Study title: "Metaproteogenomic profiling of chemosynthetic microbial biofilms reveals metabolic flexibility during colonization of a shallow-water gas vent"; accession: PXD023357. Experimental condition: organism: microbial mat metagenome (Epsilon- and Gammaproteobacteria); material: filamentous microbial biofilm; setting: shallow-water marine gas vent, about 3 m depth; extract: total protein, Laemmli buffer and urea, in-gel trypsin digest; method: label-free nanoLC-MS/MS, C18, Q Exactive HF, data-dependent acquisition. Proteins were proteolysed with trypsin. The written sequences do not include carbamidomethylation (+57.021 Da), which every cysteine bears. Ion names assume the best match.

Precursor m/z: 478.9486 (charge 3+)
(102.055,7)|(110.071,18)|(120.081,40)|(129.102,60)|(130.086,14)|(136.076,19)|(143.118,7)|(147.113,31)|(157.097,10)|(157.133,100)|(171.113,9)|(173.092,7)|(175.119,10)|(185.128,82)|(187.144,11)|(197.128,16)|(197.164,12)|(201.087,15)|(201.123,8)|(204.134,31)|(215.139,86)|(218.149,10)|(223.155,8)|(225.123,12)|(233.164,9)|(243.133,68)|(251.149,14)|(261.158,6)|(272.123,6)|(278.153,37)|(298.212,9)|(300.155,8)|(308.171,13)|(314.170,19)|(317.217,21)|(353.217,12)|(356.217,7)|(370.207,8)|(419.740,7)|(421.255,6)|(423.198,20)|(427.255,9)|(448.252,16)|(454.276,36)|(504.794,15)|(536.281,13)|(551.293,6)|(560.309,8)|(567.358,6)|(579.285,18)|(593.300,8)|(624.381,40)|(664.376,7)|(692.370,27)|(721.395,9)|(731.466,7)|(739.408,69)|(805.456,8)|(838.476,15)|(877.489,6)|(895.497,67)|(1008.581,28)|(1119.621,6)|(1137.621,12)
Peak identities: 147.113 is y1, 204.134 is y2, 317.217 is y3, 454.276 is y4, 567.358 is y5, 624.381 is y6, 739.408 is y7, 370.207 is y7(2+), 838.476 is y8, 419.740 is y8(2+), 895.497 is y9, 448.252 is y9(2+), 1008.581 is y10, 504.794 is y10(2+), 1137.621 is y11, 185.128 is b2, 298.212 is b3, 427.255 is b4, 129.102 is y1-18, 130.086 is y1-17, 721.395 is y7-18, 877.489 is y9-18, 1119.621 is y11-18, 560.309 is y11-18(2+), 157.133 is a2, 143.118 is int(LG-28), 157.097 is int(GV), 171.113 is int(LG), 215.139 is int(IE-28), 223.155 is int(LH-28), 225.123 is int(IE-18), 243.133 is int(IE), 251.149 is int(LH), 272.123 is int(GVD), 300.155 is int(ELG), 308.171 is int(GLH), 314.170 is int(AIE), 356.217 is int(IEL), 421.255 is int(GLHI), 423.198 is int(DGLH), 102.055 is immonium E, 110.071 is immonium H
Suggested sequence: LAIELGVDGLHIGK [firm]
Modified residues: none
Molecular formula: C65H111N17O19
Monoisotopic mass: 1433.8242 Da
Cleavages seen: 12 of 13
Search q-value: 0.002
Observed mass: 1433.824 Da
Cleavage: one end was not made by the enzyme